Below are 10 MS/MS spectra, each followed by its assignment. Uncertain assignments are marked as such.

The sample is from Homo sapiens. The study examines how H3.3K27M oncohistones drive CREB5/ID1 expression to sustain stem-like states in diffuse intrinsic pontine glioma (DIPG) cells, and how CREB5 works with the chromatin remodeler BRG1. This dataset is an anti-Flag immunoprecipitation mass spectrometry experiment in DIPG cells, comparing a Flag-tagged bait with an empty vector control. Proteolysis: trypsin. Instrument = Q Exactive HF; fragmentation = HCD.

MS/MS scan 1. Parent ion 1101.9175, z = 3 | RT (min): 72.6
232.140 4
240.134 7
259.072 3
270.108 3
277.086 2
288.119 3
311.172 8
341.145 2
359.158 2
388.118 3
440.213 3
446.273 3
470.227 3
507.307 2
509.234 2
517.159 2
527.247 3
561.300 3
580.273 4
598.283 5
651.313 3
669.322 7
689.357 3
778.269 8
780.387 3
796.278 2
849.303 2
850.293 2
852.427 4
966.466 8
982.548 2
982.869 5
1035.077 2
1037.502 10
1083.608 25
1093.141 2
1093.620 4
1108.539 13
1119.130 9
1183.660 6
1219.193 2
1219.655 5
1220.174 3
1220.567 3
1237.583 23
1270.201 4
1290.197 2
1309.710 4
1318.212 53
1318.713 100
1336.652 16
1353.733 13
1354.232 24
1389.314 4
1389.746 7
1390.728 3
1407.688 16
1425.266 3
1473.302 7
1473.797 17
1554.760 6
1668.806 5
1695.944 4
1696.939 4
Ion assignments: no ion series assigned
Shortlist: no confident match

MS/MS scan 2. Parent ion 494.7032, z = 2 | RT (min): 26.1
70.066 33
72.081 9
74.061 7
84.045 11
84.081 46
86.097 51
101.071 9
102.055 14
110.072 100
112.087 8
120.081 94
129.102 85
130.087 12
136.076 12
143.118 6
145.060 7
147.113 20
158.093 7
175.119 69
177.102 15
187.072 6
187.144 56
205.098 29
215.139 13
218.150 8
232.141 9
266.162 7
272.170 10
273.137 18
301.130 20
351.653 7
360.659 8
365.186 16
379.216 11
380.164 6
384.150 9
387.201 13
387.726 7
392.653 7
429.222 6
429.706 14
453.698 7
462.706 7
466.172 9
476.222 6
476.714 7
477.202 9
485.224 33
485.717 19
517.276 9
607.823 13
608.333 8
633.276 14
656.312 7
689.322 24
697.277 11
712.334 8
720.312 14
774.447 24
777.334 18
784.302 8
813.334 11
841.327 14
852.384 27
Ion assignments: [(175.119, "y(1)"), (232.141, "y(2)"), (697.277, "y(6)"), (784.302, "y(7)"), (392.653, "y(7)^2+"), (841.327, "y(8)"), (205.098, "b(2)"), (158.093, "y(1)-NH3"), (384.150, "y(7)-NH3^2+"), (177.102, "a(2)"), (112.087, "R-NH3 immonium"), (120.081, "F immonium")]
Shortlist:
- FGSGM(diox)NMGR (moderate, 65%)
- FGSGMNM(diox)GR (very low, 25%)
Organism: Homo sapiens

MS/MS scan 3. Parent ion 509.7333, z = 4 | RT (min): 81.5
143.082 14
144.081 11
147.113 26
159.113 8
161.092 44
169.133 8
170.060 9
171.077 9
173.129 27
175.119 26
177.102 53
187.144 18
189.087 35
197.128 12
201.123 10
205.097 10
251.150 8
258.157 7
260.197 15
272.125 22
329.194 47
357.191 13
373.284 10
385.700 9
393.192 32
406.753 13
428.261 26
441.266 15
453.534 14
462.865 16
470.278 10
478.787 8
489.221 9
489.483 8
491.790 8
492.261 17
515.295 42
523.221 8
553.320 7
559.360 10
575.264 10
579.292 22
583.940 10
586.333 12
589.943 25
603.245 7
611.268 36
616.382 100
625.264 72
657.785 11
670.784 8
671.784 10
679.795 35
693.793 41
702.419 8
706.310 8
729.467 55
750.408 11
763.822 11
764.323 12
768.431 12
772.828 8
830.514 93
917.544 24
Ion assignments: [(175.119, "y(1)"), (393.192, "y(3)"), (492.261, "y(4)"), (579.292, "y(5)"), (611.268, "y(16)^3+"), (205.097, "b(2)"), (693.793, "b(12)^2+"), (772.828, "b(14)^2+"), (258.157, "y(2)-CH4SO"), (329.194, "y(3)-CH4SO"), (428.261, "y(4)-CH4SO"), (515.295, "y(5)-CH4SO"), (586.333, "y(6)-CH4SO"), (625.264, "y(11)-NH3^2+"), (763.822, "b(14)-H2O^2+"), (764.323, "b(14)-NH3^2+"), (177.102, "a(2)")]
Shortlist:
- GFGFITFTNPEHASVAM(ox)R, carrying a potassium ion in place of a proton (+37.956 Da) at an undetermined site (very low, 35%)

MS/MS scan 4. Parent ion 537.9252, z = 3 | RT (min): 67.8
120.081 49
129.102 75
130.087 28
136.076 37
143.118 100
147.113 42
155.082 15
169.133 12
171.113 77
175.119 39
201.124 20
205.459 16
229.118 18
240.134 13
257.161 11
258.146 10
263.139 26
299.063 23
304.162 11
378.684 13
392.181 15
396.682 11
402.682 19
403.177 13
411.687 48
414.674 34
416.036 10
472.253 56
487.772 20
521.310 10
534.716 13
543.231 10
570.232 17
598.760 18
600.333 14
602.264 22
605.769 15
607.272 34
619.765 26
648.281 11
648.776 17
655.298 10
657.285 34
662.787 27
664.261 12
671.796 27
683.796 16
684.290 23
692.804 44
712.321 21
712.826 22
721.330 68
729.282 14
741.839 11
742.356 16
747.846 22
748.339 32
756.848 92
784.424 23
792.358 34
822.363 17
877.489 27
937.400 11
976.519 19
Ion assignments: [(147.113, "y(1)"), (600.333, "y(5)"), (784.424, "y(7)"), (937.400, "y(8)"), (607.272, "y(10)^2+"), (671.796, "y(11)^2+"), (721.330, "y(12)^2+"), (756.848, "y(13)^2+"), (171.113, "b(2)"), (129.102, "y(1)-H2O"), (130.087, "y(1)-NH3"), (257.161, "y(2)-H2O"), (258.146, "y(2)-NH3"), (598.760, "y(10)-NH3^2+"), (662.787, "y(11)-H2O^2+"), (712.321, "y(12)-H2O^2+"), (747.846, "y(13)-H2O^2+"), (748.339, "y(13)-NH3^2+"), (143.118, "a(2)"), (201.124, "internal VE-CO"), (229.118, "internal VE"), (392.181, "internal VEY"), (136.076, "Y immonium"), (712.826, "y(12)-H2O^2+ M+1")]
Shortlist:
- VAVEYLDPSPEVQK with a calcium ion in place of two protons (+37.947 Da); the site is not settled (high, 90%)
Organism: Homo sapiens

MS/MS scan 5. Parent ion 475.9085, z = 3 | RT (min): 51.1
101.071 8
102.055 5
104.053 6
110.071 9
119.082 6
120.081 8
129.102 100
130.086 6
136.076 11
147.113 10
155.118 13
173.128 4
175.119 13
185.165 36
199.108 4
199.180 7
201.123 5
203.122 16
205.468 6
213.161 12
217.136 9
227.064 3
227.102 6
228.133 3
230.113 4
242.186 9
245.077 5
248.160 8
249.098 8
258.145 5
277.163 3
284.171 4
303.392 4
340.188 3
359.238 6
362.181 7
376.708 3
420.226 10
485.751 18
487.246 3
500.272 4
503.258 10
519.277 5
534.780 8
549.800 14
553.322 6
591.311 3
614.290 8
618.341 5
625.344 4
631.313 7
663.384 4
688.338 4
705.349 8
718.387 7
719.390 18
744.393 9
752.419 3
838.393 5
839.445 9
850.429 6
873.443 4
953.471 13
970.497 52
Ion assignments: [(175.119, "y(1)"), (359.238, "y(3)"), (553.322, "y(4)"), (277.163, "y(4)^2+"), (752.419, "y(6)"), (376.708, "y(6)^2+"), (839.445, "y(7)"), (420.226, "y(7)^2+"), (534.780, "y(9)^2+"), (591.311, "y(10)^2+"), (245.077, "b(2)"), (227.064, "b(2)-H2O"), (102.055, "a(1)"), (101.071, "Q immonium"), (110.071, "H immonium")]
Shortlist:
- EDITQSAQH(cam)ALR (low, 40%)

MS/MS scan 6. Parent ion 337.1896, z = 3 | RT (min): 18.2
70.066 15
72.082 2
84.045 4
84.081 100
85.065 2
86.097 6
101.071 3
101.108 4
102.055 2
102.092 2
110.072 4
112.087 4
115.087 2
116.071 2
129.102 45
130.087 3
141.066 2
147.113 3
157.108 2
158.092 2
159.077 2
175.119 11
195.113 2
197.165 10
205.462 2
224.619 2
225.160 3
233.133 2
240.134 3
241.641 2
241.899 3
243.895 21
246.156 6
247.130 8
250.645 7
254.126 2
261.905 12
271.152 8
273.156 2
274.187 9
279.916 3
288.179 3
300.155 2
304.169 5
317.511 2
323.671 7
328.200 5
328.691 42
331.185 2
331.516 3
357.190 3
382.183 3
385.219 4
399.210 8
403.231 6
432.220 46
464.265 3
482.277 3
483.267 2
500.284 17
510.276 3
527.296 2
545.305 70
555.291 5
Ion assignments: [(175.119, "y(1)"), (274.187, "y(2)"), (403.231, "y(3)"), (500.284, "y(4)"), (250.645, "y(4)^2+"), (271.152, "b(2)"), (382.183, "b(3)"), (510.276, "b(4)"), (304.169, "b(5)^2+"), (157.108, "y(1)-H2O"), (158.092, "y(1)-NH3"), (385.219, "y(3)-H2O"), (482.277, "y(4)-H2O"), (241.641, "y(4)-H2O^2+"), (254.126, "b(2)-NH3"), (247.130, "b(4)-NH3^2+"), (331.185, "precursor-H2O^3+"), (331.516, "precursor-NH3^3+"), (70.066, "P immonium"), (72.082, "V immonium"), (84.045, "E-H2O immonium"), (84.081, "K-NH3 immonium"), (101.108, "K immonium"), (102.055, "E immonium"), (112.087, "R-NH3 immonium")]
Shortlist:
- RNQ(-nh3)KPEVR (low, 55%)

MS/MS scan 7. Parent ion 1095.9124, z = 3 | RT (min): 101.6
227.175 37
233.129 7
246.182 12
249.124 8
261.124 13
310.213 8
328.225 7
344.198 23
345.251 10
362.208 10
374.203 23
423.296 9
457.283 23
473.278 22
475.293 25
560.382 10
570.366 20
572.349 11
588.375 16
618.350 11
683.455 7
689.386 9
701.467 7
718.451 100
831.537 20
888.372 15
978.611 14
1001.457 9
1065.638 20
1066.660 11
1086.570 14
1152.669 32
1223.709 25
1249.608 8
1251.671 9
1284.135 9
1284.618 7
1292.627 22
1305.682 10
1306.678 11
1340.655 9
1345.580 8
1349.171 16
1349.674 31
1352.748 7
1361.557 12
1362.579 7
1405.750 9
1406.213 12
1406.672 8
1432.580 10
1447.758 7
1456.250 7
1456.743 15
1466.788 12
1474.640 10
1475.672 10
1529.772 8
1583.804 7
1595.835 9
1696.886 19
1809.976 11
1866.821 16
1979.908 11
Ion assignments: [(246.182, "y(2)"), (345.251, "y(3)"), (718.451, "y(6)"), (831.537, "y(7)"), (978.611, "y(8)"), (1065.638, "y(9)"), (1152.669, "y(10)"), (1223.709, "y(11)"), (1352.748, "y(12)"), (1466.788, "y(13)"), (1595.835, "y(14)"), (1696.886, "y(15)"), (1809.976, "y(16)"), (1292.627, "y(22)^2+"), (1349.171, "y(23)^2+"), (1456.250, "y(25)^2+"), (1529.772, "y(26)^2+"), (227.175, "b(2)"), (475.293, "b(4)"), (588.375, "b(5)"), (701.467, "b(6)"), (1284.135, "b(22)^2+"), (328.225, "y(3)-NH3"), (1340.655, "y(23)-NH3^2+"), (457.283, "b(4)-H2O"), (570.366, "b(5)-H2O"), (683.455, "b(6)-H2O"), (560.382, "a(5)"), (233.129, "internal PY-CO"), (249.124, "internal FT"), (261.124, "internal PY"), (344.198, "internal LFT-H2O"), (362.208, "internal LFT"), (473.278, "internal PYLV"), (572.349, "internal PYLVV"), (1349.674, "y(23)^2+ M+1"), (1456.743, "y(25)^2+ M+1")]
Shortlist:
- LLFTLLSEEEYHLTENEASSFIPYLVVK selected as M+1 (very high, 99%)
Modified residues: none
Calculated monoisotopic mass: 3283.6904 Da
Organism: Homo sapiens
Residues the ladder does not order: S7-H12, P23-L25, V27-K28

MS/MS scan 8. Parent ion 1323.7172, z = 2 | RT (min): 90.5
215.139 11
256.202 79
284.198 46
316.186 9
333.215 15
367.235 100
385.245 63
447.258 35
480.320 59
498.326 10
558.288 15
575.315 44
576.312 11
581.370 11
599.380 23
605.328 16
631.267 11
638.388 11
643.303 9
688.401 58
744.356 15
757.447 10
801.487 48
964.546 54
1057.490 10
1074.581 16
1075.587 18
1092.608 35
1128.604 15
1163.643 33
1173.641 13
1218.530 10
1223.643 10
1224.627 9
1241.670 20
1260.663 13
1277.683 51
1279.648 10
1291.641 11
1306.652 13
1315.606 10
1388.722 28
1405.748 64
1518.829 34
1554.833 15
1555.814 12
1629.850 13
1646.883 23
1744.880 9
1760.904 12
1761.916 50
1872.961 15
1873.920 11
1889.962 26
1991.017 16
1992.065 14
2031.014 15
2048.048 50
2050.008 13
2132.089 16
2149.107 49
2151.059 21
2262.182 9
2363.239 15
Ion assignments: [(333.215, "y(3)"), (447.258, "y(4)"), (575.315, "y(5)"), (688.401, "y(6)"), (801.487, "y(7)"), (964.546, "y(8)"), (1092.608, "y(9)"), (1163.643, "y(10)"), (1277.683, "y(11)"), (1405.748, "y(12)"), (1518.829, "y(13)"), (1646.883, "y(14)"), (1761.916, "y(15)"), (1889.962, "y(16)"), (1991.017, "y(17)"), (2048.048, "y(18)"), (2149.107, "y(19)"), (2262.182, "y(20)"), (2363.239, "y(21)"), (284.198, "b(2)"), (385.245, "b(3)"), (498.326, "b(4)"), (599.380, "b(5)"), (757.447, "b(7)"), (1128.604, "b(10)"), (1241.670, "b(11)"), (1554.833, "b(14)"), (316.186, "y(3)-NH3"), (558.288, "y(5)-NH3"), (1075.587, "y(9)-NH3"), (1260.663, "y(11)-NH3"), (1388.722, "y(12)-NH3"), (1629.850, "y(14)-NH3"), (1744.880, "y(15)-NH3"), (1872.961, "y(16)-NH3"), (2031.014, "y(18)-NH3"), (2132.089, "y(19)-NH3"), (367.235, "b(3)-H2O"), (480.320, "b(4)-H2O"), (581.370, "b(5)-H2O"), (638.388, "b(6)-H2O"), (256.202, "a(2)"), (215.139, "internal IT")]
Shortlist:
- (cam)-IITITGTQDQIQNAQYLLQNSVK (low, 60%)

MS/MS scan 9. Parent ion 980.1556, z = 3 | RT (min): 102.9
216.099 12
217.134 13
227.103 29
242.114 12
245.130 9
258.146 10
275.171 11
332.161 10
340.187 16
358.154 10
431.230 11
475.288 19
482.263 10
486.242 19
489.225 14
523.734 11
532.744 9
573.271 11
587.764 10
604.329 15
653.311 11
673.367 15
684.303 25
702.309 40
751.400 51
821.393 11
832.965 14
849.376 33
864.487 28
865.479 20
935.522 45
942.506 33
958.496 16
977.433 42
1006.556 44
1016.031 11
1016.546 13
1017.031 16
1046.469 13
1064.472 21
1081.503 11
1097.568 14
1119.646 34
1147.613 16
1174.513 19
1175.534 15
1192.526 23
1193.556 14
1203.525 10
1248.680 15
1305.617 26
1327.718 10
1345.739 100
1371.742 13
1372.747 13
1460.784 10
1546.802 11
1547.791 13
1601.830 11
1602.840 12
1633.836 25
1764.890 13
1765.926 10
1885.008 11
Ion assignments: [(275.171, "y(2)"), (475.288, "y(4)"), (604.329, "y(5)"), (751.400, "y(6)"), (864.487, "y(7)"), (935.522, "y(8)"), (1006.556, "y(9)"), (1119.646, "y(10)"), (1248.680, "y(11)"), (1345.739, "y(12)"), (673.367, "y(12)^2+"), (1546.802, "y(14)"), (1633.836, "y(15)"), (242.114, "b(2)"), (486.242, "b(4)"), (573.271, "b(5)"), (702.309, "b(6)"), (849.376, "b(7)"), (977.433, "b(8)"), (1064.472, "b(9)"), (1192.526, "b(10)"), (1305.617, "b(11)"), (258.146, "y(2)-NH3"), (1327.718, "y(12)-H2O"), (684.303, "b(6)-H2O"), (1046.469, "b(9)-H2O"), (1174.513, "b(10)-H2O"), (216.099, "internal QS"), (227.103, "internal PE"), (245.130, "internal LM"), (332.161, "internal LMS"), (340.187, "internal PEL"), (482.263, "internal PELAA")]
Shortlist:
- (cam)-SPLMSEFQSQISSNPELAAIFESIQK (moderate, 75%)

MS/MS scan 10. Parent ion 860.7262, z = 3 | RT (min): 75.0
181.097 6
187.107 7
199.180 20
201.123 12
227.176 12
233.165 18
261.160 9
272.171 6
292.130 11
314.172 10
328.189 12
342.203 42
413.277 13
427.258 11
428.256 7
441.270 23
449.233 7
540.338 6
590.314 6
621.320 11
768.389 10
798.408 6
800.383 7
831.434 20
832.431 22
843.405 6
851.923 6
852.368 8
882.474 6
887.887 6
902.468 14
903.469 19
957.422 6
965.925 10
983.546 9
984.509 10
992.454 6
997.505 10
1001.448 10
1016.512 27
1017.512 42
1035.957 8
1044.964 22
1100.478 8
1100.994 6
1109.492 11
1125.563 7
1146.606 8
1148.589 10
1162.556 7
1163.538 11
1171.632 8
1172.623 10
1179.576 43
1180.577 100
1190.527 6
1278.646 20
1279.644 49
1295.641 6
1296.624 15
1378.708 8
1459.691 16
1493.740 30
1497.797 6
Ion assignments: [(800.383, "y(8)"), (852.368, "y(15)^2+"), (887.887, "y(16)^2+"), (965.925, "y(18)^2+"), (1001.448, "y(19)^2+"), (1044.964, "y(20)^2+"), (1190.527, "y(22)^2+"), (201.123, "b(2)"), (957.422, "y(18)-NH3^2+"), (992.454, "y(19)-H2O^2+"), (1035.957, "y(20)-H2O^2+"), (1100.478, "y(21)-NH3^2+")]
Shortlist:
- SLYQSAGVAPESFEYIEAHGTGTK plus a calcium ion in place of two protons (+37.947 Da), site not determined (low, 40%)